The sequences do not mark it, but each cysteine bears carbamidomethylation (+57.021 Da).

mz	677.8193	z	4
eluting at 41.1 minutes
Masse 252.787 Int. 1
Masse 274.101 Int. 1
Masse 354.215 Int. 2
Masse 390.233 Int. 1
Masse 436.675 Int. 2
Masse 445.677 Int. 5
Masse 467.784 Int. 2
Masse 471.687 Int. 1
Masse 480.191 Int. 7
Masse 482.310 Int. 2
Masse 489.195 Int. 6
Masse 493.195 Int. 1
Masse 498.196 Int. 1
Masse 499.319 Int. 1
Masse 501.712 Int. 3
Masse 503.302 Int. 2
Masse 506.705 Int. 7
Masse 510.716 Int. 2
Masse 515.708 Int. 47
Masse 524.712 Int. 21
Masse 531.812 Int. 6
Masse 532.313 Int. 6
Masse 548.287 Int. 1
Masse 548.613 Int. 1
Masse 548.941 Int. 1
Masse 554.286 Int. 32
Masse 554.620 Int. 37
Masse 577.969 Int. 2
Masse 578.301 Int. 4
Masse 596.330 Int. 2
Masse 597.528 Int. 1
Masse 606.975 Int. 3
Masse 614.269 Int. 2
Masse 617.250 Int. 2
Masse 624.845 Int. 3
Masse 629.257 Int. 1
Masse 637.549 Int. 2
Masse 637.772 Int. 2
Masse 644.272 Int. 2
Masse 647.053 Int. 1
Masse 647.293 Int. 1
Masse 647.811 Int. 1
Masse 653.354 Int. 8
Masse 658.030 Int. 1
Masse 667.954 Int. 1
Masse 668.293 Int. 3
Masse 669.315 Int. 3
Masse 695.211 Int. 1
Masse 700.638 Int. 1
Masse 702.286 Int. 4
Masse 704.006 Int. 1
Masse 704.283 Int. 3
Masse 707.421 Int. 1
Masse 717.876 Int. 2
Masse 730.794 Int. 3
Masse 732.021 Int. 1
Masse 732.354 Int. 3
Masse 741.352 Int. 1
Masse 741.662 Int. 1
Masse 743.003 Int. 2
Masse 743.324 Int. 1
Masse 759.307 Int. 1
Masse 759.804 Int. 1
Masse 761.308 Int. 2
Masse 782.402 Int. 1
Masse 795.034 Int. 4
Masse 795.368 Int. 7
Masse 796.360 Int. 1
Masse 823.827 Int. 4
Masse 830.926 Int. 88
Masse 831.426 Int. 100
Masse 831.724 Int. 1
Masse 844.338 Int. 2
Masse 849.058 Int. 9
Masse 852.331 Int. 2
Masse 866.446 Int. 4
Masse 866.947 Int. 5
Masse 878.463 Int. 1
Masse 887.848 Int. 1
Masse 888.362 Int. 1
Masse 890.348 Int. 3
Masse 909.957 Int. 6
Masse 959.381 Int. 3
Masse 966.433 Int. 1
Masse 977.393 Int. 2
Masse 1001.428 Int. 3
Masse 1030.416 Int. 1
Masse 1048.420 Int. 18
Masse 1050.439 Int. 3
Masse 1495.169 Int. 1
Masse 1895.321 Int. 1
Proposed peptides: {"RESDESGESAPEEGGEGARAPQPIPR": "near certain"}
Molecular formula: C109H174N36O45
Calculated mass: 2707.2434 Da
Mass error: +1.7 ppm
Matched intensity: 85%
Bond coverage: 17 of 25
Protein match: Autophagy-related protein 9A (Atg9a, Q68FE2)
Position in protein: 733-758
Measured neutral mass: 2707.248 Da
Annotation: 482.31 [y4], 707.42 [y6], 354.22 [y6^2], 467.78 [y8^2], 503.30 [y9^2], 531.81 [y10^2], 596.33 [y11^2], 624.85 [y12^2], 653.35 [y13^2], 717.88 [y14^2], 782.40 [y15^2], 830.93 [y16^2], 554.29 [y16^3], 866.45 [y17^2], 577.97 [y17^3], 909.96 [y18^2], 606.98 [y18^3], 617.25 [b5], 704.28 [b6], 761.31 [b7], 890.35 [b8], 445.68 [b8^2], 977.39 [b9], 489.20 [b9^2], 1048.42 [b10], 524.71 [b10^2], 702.29 [b13^2], 730.79 [b14^2], 759.31 [b15^2], 823.83 [b16^2], 852.33 [b17^2], 887.85 [b18^2], 644.27 [b19^3], 1001.43 [b20^2], 667.95 [b20^3], 436.68 [b8-H2O^2], 959.38 [b9-H2O], 480.19 [b9-H2O^2], 1030.42 [b10-H2O], 515.71 [b10-H2O^2], 629.26 [b12-NH3^2], 274.10 [ESG internal], 532.31 [y10^2+i], 554.62 [y16^3+i], 578.30 [y17^3+i], 759.80 [b15^2+i], 831.43 [y16^2+i], 866.95 [y17^2+i]

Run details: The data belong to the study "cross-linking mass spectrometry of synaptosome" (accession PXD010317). The sample is from Mus musculus. Sample details: run type: fraction series; strain: C57BL/6; material: cerebellum; extract: synaptosome fraction; treatment: DSSO cross-linking; fraction: SCX fraction 17. The proteins were cleaved with trypsin. Instrument used: LTQ Orbitrap Elite. Fragmentation used: CID.